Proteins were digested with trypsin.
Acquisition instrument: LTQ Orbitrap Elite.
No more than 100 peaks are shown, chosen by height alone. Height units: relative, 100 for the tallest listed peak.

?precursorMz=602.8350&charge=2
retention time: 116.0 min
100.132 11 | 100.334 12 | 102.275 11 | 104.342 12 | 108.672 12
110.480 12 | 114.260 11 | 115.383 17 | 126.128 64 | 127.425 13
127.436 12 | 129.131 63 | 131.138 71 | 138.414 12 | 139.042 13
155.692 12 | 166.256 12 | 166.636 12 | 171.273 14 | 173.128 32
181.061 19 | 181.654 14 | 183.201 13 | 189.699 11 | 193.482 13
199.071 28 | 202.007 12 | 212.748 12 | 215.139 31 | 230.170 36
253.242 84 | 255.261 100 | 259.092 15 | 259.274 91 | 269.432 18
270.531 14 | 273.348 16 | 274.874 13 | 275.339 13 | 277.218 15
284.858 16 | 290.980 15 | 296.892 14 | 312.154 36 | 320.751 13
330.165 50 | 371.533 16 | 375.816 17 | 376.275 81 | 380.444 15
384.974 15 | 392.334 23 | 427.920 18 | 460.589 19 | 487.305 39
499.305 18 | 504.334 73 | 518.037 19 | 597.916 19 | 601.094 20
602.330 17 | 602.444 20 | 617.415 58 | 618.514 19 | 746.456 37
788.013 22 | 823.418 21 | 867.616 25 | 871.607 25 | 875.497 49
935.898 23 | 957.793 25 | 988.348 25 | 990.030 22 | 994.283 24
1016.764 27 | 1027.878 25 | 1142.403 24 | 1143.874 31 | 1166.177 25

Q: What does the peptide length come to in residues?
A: Length: 8 residues.

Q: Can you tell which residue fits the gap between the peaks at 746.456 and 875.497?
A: The gap is 129.041, which matches glutamate (E), residue mass 129.043.

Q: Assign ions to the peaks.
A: tag reporter (126.128), tag reporter (129.131), tag reporter (131.138), b2-H2O (199.071), whole tag (230.170), b3-H2O (312.154), b3 (330.165), y1 (376.275), y2-NH3 (487.305), y2 (504.334), y3 (617.415), y4 (746.456), y5 (875.497)

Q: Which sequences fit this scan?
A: [Acetyl]-SSIEELQK[TMT6plex]
ID confidence: 0.99

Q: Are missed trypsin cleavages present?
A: No site was missed.

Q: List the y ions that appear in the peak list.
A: y1, y2, y3, y4 and y5.

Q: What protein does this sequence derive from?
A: Ubiquitin-like modifier-activating enzyme 5 (MGAL_10B085169, A0A8B6ER19), residues 2 to 9.

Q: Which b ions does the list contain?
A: b3.